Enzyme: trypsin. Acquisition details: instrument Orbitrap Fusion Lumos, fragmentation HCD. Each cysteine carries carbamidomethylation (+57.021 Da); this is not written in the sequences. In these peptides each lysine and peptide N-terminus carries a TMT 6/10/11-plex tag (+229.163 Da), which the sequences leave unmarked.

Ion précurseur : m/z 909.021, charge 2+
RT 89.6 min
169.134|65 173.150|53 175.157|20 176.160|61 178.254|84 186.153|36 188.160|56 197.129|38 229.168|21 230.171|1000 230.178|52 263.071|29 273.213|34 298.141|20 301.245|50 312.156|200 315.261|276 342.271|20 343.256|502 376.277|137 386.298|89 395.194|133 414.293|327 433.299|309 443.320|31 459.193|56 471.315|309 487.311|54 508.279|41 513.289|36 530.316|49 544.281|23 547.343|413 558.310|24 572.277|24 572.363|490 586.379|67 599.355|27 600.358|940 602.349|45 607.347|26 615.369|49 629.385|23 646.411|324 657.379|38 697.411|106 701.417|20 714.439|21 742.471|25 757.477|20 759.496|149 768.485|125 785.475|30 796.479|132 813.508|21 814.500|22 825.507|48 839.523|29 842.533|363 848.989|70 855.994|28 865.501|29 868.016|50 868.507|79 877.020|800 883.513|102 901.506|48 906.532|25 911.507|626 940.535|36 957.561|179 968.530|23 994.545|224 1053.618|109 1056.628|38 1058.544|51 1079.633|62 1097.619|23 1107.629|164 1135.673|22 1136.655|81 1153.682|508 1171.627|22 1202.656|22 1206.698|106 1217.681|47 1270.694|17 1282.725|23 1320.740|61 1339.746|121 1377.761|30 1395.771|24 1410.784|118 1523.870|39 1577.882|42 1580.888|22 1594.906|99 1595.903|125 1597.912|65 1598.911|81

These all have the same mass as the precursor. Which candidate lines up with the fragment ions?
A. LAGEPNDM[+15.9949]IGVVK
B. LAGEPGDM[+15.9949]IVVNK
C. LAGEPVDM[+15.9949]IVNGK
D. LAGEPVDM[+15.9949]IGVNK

Option C.

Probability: 99%
Fragment ions: 376.277 y1 | 433.299 y2 | 547.343 y3 | 646.411 y4 | 759.496 y5 | 906.532 y6 | 1217.681 y9 | 343.256 b1 | 414.293 b2 | 471.315 b3 | 600.358 b4 | 697.411 b5 | 796.479 b6 | 911.507 b7 | 1058.544 b8 | 1171.627 b9 | 1270.694 b10 | 530.316 y3-NH3 | 629.385 y4-NH3 | 742.471 y5-NH3 | 842.533 y6-CH4SO | 957.561 y7-CH4SO | 1056.628 y8-CH4SO | 1153.682 y9-CH4SO | 1282.725 y10-CH4SO | 1339.746 y11-CH4SO | 1410.784 y12-CH4SO | 994.545 b8-CH4SO | 1107.629 b9-CH4SO | 1206.698 b10-CH4SO | 1320.740 b11-CH4SO | 1377.761 b12-CH4SO | 315.261 a1 | 386.298 a2 | 443.320 a3 | 572.363 a4 | 768.485 a6 | 883.513 a7 | 877.020 p-CH4SO²⁺ | 169.134 internal PV-CO | 197.129 internal PV | 263.071 internal DM[+15.9949] | 312.156 internal PVD | 459.193 internal PVDM[+15.9949] | 572.277 internal PVDM[+15.9949]I | 230.171 whole tag